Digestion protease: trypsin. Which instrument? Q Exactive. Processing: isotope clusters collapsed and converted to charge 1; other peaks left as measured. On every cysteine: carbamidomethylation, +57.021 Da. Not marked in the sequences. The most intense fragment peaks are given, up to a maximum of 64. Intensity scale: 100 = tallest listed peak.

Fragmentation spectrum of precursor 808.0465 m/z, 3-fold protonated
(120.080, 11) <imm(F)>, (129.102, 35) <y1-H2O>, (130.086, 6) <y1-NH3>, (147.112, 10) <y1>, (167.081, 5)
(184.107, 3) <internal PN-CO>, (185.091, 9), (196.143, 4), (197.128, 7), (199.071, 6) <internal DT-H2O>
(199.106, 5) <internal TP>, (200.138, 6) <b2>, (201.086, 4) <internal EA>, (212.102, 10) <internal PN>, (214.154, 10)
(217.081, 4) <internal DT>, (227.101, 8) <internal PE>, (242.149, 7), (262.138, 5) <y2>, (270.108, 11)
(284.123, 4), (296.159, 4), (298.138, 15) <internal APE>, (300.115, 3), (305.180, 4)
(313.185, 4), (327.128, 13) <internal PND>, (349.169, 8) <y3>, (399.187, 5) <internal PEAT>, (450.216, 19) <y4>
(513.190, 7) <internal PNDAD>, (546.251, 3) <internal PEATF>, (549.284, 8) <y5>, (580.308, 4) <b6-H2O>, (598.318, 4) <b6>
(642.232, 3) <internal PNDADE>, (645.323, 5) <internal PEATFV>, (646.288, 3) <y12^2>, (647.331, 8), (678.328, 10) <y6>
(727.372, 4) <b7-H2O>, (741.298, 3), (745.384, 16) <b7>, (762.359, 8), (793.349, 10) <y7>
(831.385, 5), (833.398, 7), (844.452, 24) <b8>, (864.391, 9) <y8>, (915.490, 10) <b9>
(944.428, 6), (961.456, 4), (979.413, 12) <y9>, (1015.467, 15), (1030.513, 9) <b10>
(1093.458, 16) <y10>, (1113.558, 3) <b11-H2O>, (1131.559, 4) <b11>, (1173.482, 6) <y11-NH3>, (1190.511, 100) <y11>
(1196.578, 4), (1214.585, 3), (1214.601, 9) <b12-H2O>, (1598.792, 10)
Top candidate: KAPEATFVADTTPNDADEVTSDK [confident, 99%]
Modified residues: none; Formula: C102H160N26O42; Backbone bonds with an ion: 18 of 22; Residues the ladder does not order: K1-A2, P3-T6